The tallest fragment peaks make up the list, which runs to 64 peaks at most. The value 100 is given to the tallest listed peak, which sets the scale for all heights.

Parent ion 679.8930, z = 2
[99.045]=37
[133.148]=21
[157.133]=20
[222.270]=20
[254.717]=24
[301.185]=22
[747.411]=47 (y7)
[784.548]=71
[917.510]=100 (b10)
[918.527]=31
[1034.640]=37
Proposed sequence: AGTAVVLHAPPPTK
Confidence in the match: 60%
Precursor neutral mass: 1357.771 Da

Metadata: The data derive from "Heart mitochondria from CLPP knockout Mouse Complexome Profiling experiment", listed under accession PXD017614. Sample from Mus musculus. Sample conditions: material: heart mitochondria; extract: digitonin, BN-PAGE gel slices. The digest was prepared with trypsin. Mass spectrometer used: Q Exactive. Fragments with a clear isotope pattern were recalculated as singly charged ions.